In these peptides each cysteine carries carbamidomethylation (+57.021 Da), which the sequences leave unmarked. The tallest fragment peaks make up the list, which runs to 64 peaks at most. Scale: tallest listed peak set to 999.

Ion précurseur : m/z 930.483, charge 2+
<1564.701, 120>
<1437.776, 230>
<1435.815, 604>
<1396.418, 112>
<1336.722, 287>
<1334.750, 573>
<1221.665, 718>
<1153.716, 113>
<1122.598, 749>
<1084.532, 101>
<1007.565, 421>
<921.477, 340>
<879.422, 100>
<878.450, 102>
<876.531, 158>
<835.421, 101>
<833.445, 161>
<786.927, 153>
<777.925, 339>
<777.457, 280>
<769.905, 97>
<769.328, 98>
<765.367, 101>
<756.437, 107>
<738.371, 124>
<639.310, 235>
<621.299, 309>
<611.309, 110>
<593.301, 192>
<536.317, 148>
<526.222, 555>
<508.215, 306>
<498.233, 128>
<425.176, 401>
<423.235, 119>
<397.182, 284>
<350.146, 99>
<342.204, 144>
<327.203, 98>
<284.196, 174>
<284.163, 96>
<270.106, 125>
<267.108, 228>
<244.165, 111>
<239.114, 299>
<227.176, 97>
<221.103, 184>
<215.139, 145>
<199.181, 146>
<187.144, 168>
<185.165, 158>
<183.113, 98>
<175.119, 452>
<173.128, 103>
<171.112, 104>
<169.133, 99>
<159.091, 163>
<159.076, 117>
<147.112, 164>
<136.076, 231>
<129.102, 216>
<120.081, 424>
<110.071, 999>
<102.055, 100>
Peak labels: [(175.119, "y1 +R"), (423.235, "y3 +FT"), (536.317, "y4 +L"), (777.457, "y6 +QL"), (876.531, "y7 +V"), (1007.565, "y8 +M"), (1122.598, "y9 +D"), (1221.665, "y10 +V"), (1334.750, "y11 +L"), (1435.815, "y12 +T"), (786.927, "y13++ +H"), (159.076, "b2 +SA"), (425.176, "b4 +EH"), (526.222, "b5 +T"), (639.310, "b6 +L"), (738.371, "b7 +V"), (777.925, "y13-H2O++"), (878.450, "y15-NH3++"), (270.106, "b3-H2O"), (508.215, "b5-H2O"), (621.299, "b6-H2O"), (397.182, "a4"), (498.233, "a5"), (611.309, "a6"), (921.477, "p-H2O++"), (187.144, "int TL-CO"), (199.181, "int LL-CO"), (215.139, "int TL"), (221.103, "int HT-H2O"), (227.176, "int LL"), (239.114, "int HT"), (267.108, "int EH"), (102.055, "imm. E"), (110.071, "imm. H"), (120.081, "imm. F")]
Suggested sequence: SAEHTLVDMVQLLFTR (0.90)
Formula: C82H134N22O25S | Monoisotopic mass: 1858.9611 Da | Matched intensity: 73% | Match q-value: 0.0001 | Taxon: Homo sapiens | Precursor neutral mass: 1858.951 Da | Residues the ladder does not order: S1-A2, Q11-L12, F14-T15

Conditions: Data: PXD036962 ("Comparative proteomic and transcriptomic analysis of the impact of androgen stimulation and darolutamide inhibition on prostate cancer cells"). The analysed material came from Homo sapiens. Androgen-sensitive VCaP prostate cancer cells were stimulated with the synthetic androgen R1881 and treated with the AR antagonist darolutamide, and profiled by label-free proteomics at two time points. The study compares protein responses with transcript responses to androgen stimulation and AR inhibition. Experimental condition: strain: VCaP; material: prostate cancer cell line. Digest: trypsin. Setup: Q Exactive Plus, HCD.